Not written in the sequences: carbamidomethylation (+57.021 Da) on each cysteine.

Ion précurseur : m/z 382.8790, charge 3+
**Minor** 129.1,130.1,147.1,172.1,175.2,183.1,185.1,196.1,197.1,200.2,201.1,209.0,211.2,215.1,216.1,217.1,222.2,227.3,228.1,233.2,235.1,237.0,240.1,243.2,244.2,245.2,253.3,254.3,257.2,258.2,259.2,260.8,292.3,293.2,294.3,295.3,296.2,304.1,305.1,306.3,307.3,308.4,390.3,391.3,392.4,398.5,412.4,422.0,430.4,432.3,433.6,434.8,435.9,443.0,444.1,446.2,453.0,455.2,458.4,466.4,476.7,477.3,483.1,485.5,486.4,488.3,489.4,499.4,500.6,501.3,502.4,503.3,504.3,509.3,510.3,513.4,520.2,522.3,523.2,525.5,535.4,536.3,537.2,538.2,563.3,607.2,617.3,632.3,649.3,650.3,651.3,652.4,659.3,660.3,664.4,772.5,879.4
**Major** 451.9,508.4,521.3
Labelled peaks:
  147.1 y(1) +K
  488.3 y(4) +LVE
  451.9 y(7)++ +REE
  508.4 y(8)++ +L
  659.3 b(5)
  129.1 y(1)-H2O
  258.2 y(2)-H2O
  217.1 a(2)
  489.4 y(4) iso1
Candidates, best first:
#1 MLREELVEK	99%
Explained intensity: 35%
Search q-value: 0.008
Source protein: Phosphoenolpyruvate synthase (ppsA, Q6MIK2)
Position in protein: 232-240
Protein's organism: Bdellovibrio bacteriovorus
Observed mass: 1145.615 Da

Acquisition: Protease: trypsin. How were the ions fragmented? By CID. Fragment masses are of low resolution, good to about 0.5 m/z.